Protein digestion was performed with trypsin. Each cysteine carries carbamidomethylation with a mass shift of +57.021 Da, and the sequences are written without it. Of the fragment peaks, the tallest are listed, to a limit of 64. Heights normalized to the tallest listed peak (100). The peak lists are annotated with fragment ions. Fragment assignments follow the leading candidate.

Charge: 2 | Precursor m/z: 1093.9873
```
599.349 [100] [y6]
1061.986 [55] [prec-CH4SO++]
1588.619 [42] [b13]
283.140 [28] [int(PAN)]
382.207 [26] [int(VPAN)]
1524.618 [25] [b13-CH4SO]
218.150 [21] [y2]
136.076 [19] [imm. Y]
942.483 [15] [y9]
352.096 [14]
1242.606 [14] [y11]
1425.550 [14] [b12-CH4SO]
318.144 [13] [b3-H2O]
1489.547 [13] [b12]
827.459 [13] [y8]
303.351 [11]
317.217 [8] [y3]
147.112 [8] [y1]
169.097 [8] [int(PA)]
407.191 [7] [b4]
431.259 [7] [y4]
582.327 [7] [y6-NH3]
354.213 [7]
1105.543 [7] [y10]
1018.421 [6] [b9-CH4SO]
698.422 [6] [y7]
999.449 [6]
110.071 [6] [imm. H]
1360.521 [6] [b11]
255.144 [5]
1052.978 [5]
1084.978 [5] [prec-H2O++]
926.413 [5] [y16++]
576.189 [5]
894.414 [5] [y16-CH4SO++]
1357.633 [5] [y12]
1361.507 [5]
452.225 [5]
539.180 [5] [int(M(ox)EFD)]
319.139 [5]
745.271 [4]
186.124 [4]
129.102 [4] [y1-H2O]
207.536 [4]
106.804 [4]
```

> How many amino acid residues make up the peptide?
Length: 19 residues.

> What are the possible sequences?
ATYAM(ox)EFDHYDEVPANVAK (0.99)

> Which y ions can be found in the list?
y1, y2, y3, y4, y6, y7, y8, y9, y10, y11, y12 and y16.

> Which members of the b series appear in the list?
b4, b11, b12 and b13.

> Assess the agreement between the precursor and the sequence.
The theoretical value, m/z 1093.9886, yields a relative error of -1.2 ppm.

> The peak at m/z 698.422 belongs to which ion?
The peak at m/z 698.422 is y7: the last 7 residues (VPANVAK), charge 1+.